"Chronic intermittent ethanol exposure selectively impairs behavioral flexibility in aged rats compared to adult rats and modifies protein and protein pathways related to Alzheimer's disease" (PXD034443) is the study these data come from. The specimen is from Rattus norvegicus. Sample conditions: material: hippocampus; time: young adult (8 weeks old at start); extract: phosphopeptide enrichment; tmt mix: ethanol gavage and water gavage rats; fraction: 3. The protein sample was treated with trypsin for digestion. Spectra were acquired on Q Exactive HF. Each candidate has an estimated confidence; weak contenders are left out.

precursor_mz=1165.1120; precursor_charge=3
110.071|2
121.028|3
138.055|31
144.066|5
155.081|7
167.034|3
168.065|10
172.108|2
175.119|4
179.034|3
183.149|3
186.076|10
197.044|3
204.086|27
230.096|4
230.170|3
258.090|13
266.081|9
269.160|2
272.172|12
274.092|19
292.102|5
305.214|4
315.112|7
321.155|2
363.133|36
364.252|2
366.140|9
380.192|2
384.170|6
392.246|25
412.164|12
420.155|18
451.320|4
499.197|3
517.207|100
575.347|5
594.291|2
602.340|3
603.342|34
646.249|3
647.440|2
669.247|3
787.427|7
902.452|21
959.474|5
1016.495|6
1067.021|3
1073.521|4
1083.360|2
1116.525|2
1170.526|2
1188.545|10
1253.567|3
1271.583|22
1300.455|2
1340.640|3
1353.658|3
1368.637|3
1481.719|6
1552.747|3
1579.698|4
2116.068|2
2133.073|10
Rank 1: [TMTpro]-SPNPSDGGGDT[Phospho]PLAQS[Phospho]DEEDGDGGGAEPGPC[Carbamidomethyl]S (99%)
Elemental formula: C126[13C]7H204N36[15N]2O66P2S
Theoretical neutral mass: 3492.3146 Da
Precursor mass error: -0.1 ppm
Observed mass: 3492.314 Da
Order not fixed by the main ion series: P2-N3, P4-S5, T11-L13, A14-A26, C31-S32
Ions assigned: y2 266.081; y3 363.133; y4 420.155; y5 517.207; y6 646.249; b1 392.246; b3 603.342; b5 787.427; b6 902.452; b7 959.474; b8 1016.495; b9 1073.521; b10 1188.545; b13 1579.698; y5-18 499.197; b10-18 1170.526; b11-98 1271.583; b12-98 1368.637; b13-98 1481.719; b14-98 1552.747; a1 364.252; a3 575.347; internal PG 155.081; internal PC[Carbamidomethyl]-28 230.096; internal PC[Carbamidomethyl] 258.090; internal GPC[Carbamidomethyl] 315.112; internal PGPC[Carbamidomethyl] 412.164; tag ion 305.214